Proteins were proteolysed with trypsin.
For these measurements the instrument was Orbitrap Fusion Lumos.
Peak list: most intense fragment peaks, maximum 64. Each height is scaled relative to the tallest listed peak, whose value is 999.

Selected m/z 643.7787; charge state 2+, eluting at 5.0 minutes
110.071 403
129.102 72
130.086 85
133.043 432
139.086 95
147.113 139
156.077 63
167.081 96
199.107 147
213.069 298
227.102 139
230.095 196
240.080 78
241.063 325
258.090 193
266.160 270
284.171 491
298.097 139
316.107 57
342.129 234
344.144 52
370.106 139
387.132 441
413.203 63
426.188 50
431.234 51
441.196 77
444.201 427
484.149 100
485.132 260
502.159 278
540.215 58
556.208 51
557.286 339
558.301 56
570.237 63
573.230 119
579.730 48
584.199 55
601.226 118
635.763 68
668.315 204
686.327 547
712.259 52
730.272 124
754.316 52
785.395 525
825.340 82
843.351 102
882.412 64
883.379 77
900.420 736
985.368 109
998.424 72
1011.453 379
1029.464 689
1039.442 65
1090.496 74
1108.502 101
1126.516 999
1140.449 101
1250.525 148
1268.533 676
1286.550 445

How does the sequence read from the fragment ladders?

At charge 2+, a precursor m/z of 643.7787 gives a neutral mass of 1285.543 Da.

Here is the y series, read from the C-terminus and starting from water plus a proton (19.018):
y1 147.113: +128.095 = K
y2 284.171: +137.058 = H
y3 444.201: +160.030 = C(+57.02)
y4 557.286: +113.085 = L/I
y5 686.327: +129.041 = E
y6 785.395: +99.068 = V
y7 900.420: +115.025 = D
y8 1029.464: +129.044 = E
y9 1126.516: +97.052 = P
From: last y ion; to: whole peptide (MH+); difference: 160.03 = C(+57.02)

In the b series, reading runs from the N-terminus and begins at a proton (1.007):
b2 258.090: +257.083 = maybe C(+57.02) + P, or E + Q; order not shown
b3 387.132: +129.042 = E
b4 502.159: +115.027 = D
b5 601.226: +99.067 = V
b6 730.272: +129.046 = E
b7 843.351: +113.079 = L/I
b9 1140.449: +297.098 = maybe C(+57.02) + H; order not shown
From the end of the b ladder to the whole peptide (MH+, less water): 128.09 = K

The match is the peptide C(+57.02)PEDVELC(+57.02)HK. Its calculated mass is 1285.543 Da. The ladders do not distinguish L from I.

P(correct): 0.99
What each peak is: 1126.516 = y9 | 900.420 = y7 | 1029.464 = y8 | 686.327 = y5 | 785.395 = y6 | 284.171 = y2 | 1286.550 = precursor | 387.132 = b3 | 133.043 = a1 | 444.201 = y3 | 110.071 = imm. H | 1011.453 = y8-H2O | 557.286 = y4 | 502.159 = b4 | 266.160 = y2-H2O | 342.129 = internal-PED | 668.315 = y5-H2O | 230.095 = a2 | 258.090 = b2 | 199.107 = internal-PE-CO | 298.097 = internal-C(+57.02)H | 227.102 = internal-PE | 147.113 = y1 | 730.272 = b6 | 573.230 = a5 | 601.226 = b5 | 985.368 = b8-H2O | 843.351 = b7 | 1140.449 = b9 | 1108.502 = y9-H2O | 484.149 = b4-H2O | 130.086 = y1-NH3 | 825.340 = b7-H2O | 240.080 = b2-H2O | 441.196 = internal-PEDV | 129.102 = y1-H2O | 882.412 = y7-H2O | 570.237 = internal-PEDVE | 344.144 = internal-EDV | 712.259 = b6-H2O | 426.188 = y3-H2O